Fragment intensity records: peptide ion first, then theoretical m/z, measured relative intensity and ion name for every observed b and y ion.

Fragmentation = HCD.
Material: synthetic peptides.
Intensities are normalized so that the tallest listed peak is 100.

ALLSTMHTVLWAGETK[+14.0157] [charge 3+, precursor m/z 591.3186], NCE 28
161.128	2	y1
185.128	29	b2
262.176	13	y2
298.213	3	b3
409.724	1	y7^2+
448.240	12	y4
519.277	18	y5
578.311	12	y10^2+
643.832	4	y11^2+
694.356	8	y12^2+
705.357	23	y6
737.872	44	y13^2+
794.414	100	y14^2+
818.441	21	y7
850.956	5	y15^2+
855.439	1	b8
917.509	12	y8
954.508	8	b9
1018.557	17	y9
1067.592	8	b10
1155.616	7	y10
1286.656	1	y11

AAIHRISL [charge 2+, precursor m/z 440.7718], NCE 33
110.071	10	imm(H)
132.102	6	y1
143.081	10	b2
219.134	6	y2
256.166	1	b3
275.166	9	b5^2+
313.193	52	y5^2+
331.708	4	b6^2+
332.218	1	y3
369.735	20	y6^2+
375.224	6	b7^2+
393.224	2	b4
405.253	11	y7^2+
488.319	24	y4
549.326	8	b5
625.378	100	y5
662.410	1	b6
738.462	35	y6
749.442	2	b7
809.499	7	y7

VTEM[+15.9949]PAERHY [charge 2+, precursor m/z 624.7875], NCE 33
201.123	9	b2
319.140	6	y2
330.166	9	b3
386.690	6	y6^2+
460.208	16	y7^2+
475.241	6	y3
575.253	9	y9^2+
675.321	7	y5
772.374	100	y6
919.409	15	y7
1048.452	10	y8

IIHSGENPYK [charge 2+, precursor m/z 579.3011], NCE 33
147.113	9	y1
227.175	4	b2
310.176	4	y2
364.234	19	b3
376.190	2	b7^2+
407.229	15	y3
424.717	3	b8^2+
451.266	2	b4
466.217	100	y8^2+
521.272	5	y4
522.759	13	y9^2+
650.314	2	y5
707.336	15	y6
751.373	20	b7
794.368	51	y7
931.427	36	y8

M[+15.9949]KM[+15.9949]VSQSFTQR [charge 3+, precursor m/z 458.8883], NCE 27
175.119	9	y1
202.616	3	y3^2+
212.090	2	b3^2+
261.624	1	b4^2+
276.150	8	y4^2+
303.178	14	y2
305.140	18	b5^2+
369.170	6	b6^2+
383.696	2	y6^2+
404.225	74	y3
412.686	5	b7^2+
423.173	9	b3
427.212	1	y7^2+
522.241	18	b4
551.294	55	y4
609.273	10	b5
614.311	3	y10^2+
638.326	100	y5
737.332	4	b6
766.384	23	y6
824.364	3	b7
853.416	2	y7

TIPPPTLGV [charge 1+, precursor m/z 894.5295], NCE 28
486.292	3	y5
506.297	4	b5
583.345	12	y6
680.398	100	y7
720.429	1	b7

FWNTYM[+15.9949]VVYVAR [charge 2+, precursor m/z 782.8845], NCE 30
175.119	32	y1
246.156	29	y2
334.155	100	b2
345.224	16	y3
448.198	22	b3
508.288	59	y4
549.246	7	b4
607.356	41	y5
706.425	54	y6
709.350	5	y11^2+
853.460	61	y7
1016.523	54	y8
1117.571	46	y9
1231.614	90	y10

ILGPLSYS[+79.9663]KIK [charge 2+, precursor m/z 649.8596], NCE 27
147.113	12	y1
227.175	25	b2
260.197	2	y2
284.197	9	b3
388.292	4	y3
494.334	3	b5
508.265	22	y8^2+
536.776	100	y9^2+
593.318	38	y10^2+
718.354	4	y5
805.386	10	y6
918.470	4	y7
1015.522	13	y8
1072.544	60	y9
1152.606	5	b10
1185.628	5	y10